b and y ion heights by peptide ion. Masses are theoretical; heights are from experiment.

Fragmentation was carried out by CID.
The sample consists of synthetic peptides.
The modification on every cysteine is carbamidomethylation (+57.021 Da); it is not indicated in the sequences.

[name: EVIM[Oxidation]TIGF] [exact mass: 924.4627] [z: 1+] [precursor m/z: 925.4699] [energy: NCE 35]
489.238=113 (b(4))
584.275=132 (y(5))
590.285=264 (b(5))
697.359=132 (y(6))
703.370=999 (b(6))
760.391=377 (b(7))

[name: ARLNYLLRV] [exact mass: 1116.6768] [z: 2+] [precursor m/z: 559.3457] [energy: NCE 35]
228.146=60 (b(2))
274.187=60 (y(2))
309.672=90 (b(5)(2+))
341.230=20 (b(3))
366.214=20 (b(6)(2+))
387.271=40 (y(3))
389.235=20 (y(6)(2+))
422.756=70 (b(7)(2+))
445.777=100 (y(7)(2+))
455.272=30 (b(4))
500.355=150 (y(4))
500.806=999 (b(8)(2+))
523.827=100 (y(8)(2+))
618.336=90 (b(5))
663.419=90 (y(5))
731.420=240 (b(6))
777.462=140 (y(6))
844.504=200 (b(7))
890.546=240 (y(7))
1000.605=20 (b(8))

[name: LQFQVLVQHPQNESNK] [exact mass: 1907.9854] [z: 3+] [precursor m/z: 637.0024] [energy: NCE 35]
242.150=60 (b(2))
389.218=20 (b(3))
477.230=20 (y(4))
517.277=10 (b(4))
541.255=20 (y(9)(2+))
547.311=10 (b(9)(2+))
591.273=40 (y(5))
616.345=30 (b(5))
647.331=80 (y(11)(2+))
696.865=110 (y(12)(2+))
729.429=20 (b(6))
760.894=130 (y(13)(2+))
781.410=10 (b(13)(2+))
816.385=50 (y(7))
824.926=60 (b(14)(2+))
834.429=999 (y(14)(2+))
898.458=30 (y(15)(2+))

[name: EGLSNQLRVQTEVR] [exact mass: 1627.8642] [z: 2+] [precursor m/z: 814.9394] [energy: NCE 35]
274.187=220 (y(2))
403.230=10 (y(3))
449.741=20 (b(8)(2+))
499.275=10 (b(9)(2+))
500.799=50 (y(8)(2+))
501.230=20 (b(5))
504.278=40 (y(4))
564.828=40 (y(9)(2+))
613.828=50 (b(11)(2+))
621.849=20 (y(10)(2+))
629.289=40 (b(6))
632.336=100 (y(5))
665.365=70 (y(11)(2+))
678.349=10 (b(12)(2+))
721.907=10 (y(12)(2+))
731.405=140 (y(6))
742.373=110 (b(7))
750.418=999 (y(13)(2+))
887.506=20 (y(7))
898.474=50 (b(8))
997.543=40 (b(9))
1000.590=40 (y(8))
1125.601=60 (b(10))
1128.648=20 (y(9))
1226.649=70 (b(11))
1355.691=480 (b(12))
1454.760=140 (b(13))

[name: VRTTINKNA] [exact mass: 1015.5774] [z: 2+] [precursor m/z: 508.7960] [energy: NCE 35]
204.098=186 (y(2))
256.177=68 (b(2))
332.193=68 (y(3))
357.224=34 (b(3))
407.251=169 (b(7)(2+))
446.236=169 (y(4))
458.272=85 (b(4))
459.262=51 (y(8)(2+))
464.272=999 (b(8)(2+))
571.356=423 (b(5))
685.399=372 (b(6))
761.415=34 (y(7))
813.494=728 (b(7))

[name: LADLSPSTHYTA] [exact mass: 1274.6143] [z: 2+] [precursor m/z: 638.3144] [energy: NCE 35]
185.128=20 (b(2))
300.155=220 (b(3))
388.682=20 (y(7)(2+))
413.239=120 (b(4))
491.225=30 (y(4))
500.271=360 (b(5))
543.267=50 (b(10)(2+))
546.254=80 (y(10)(2+))
581.772=30 (y(11)(2+))
592.273=30 (y(5))
593.791=490 (b(11)(2+))
597.324=20 (b(6))
679.305=30 (y(6))
684.356=20 (b(7))
776.357=999 (y(7))
785.404=20 (b(8))
863.389=639 (y(8))
922.463=30 (b(9))
976.473=70 (y(9))
1085.526=80 (b(10))
1091.500=190 (y(10))
1162.537=20 (y(11))

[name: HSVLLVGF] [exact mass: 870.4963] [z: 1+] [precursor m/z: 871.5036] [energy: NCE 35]
324.167=20 (b(3))
437.251=100 (b(4))
548.344=20 (y(5))
550.335=300 (b(5))
647.413=30 (y(6))
649.403=999 (b(6))
706.425=330 (b(7))